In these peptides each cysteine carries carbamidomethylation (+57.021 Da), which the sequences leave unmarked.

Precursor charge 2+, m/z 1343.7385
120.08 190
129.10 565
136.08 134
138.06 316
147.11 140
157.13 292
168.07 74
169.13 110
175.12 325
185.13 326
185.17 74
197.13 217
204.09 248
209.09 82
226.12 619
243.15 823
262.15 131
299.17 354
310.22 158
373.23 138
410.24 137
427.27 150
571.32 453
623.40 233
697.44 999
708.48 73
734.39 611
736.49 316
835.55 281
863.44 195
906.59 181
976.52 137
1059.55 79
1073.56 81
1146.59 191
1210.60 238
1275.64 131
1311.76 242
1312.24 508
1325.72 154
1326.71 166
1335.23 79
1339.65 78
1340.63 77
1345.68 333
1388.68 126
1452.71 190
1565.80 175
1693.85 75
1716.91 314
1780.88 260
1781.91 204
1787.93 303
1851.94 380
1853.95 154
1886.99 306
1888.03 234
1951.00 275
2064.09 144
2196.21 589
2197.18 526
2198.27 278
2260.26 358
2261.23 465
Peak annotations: 136.08 = imm. Y; 157.13 = a2; 175.12 = y1; 185.13 = b2; 299.17 = b3; 310.22 = internal-PVI; 373.23 = y3; 410.24 = b4-NH3; 427.27 = b4; 571.32 = y5; 623.40 = b6; 708.48 = a7; 734.39 = y6; 736.49 = b7; 835.55 = b8; 863.44 = y7; 906.59 = b9; 976.52 = y8; 1073.56 = y19-NH3++; 1146.59 = y10-CH4SO; 1210.60 = y10; 1275.64 = y11-CH4SO; 1335.23 = prec-NH3++; 1339.65 = y11; 1452.71 = y12; 1565.80 = y13; 1693.85 = y14; 1780.88 = y15; 1787.93 = y16-CH4SO; 1851.94 = y16; 1886.99 = y17-CH4SO; 1951.00 = y17; 2064.09 = y18; 2196.21 = b20-NH3
Candidate: ALNKPVIVASQLLESM[Oxidation]IEYPTPTR (confident)
Monoisotopic mass: 2685.4411 Da
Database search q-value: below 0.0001
Measured neutral mass: 2685.462 Da
Stretches of unproven order: A1-L2, P5-V6, S15-M16, P20-T21, P22-T23

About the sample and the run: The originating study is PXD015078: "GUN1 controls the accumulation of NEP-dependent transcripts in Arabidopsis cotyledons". The sample under study is from Arabidopsis thaliana. Recorded for this sample: strain: Col-0; genotype: wild type; material: seedlings (cotyledons); treatment: lincomycin; time: 6 days after sowing; extract: soluble protein fraction. Proteolytic enzyme: trypsin. The peptides were measured on Q Exactive.